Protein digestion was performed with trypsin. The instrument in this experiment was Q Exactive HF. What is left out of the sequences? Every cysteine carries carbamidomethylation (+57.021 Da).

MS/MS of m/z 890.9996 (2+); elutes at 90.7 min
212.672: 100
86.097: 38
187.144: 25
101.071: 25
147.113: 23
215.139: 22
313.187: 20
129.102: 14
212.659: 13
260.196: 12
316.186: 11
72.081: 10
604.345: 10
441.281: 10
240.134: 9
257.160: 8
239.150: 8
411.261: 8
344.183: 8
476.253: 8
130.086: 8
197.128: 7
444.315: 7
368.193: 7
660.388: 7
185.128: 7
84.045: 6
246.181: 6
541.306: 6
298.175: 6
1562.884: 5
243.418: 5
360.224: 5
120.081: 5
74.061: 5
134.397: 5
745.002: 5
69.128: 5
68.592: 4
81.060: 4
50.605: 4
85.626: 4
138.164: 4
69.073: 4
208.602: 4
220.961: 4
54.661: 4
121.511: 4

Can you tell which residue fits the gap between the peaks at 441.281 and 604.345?
Observed difference: 163.064. Matching residue: tyrosine (Y). Residue mass: 163.063.

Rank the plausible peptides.
LAQKYDAFLASEALIK
Estimated confidence: 0.99
Competing matches: none found

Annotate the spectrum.
ion	m/z
y1	147.113
y2	260.196
y4	444.315
y6	660.388
b2	185.128
b3	313.187
b4	441.281
b5	604.345
y1-H2O	129.102
y1-NH3	130.086
immonium E-H2O	84.045
immonium L/I	86.097
immonium Q	101.071
immonium F	120.081

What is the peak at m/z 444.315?
Ion: y4. m/z: 444.315. Corresponds to the last 4 residues (ALIK), charge 1+.

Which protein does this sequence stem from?
Ribosomal protein (CNAG_02144, J9VQI1), residues 112 to 127.

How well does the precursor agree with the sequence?
Expected m/z 890.9958; deviation +4.2 ppm.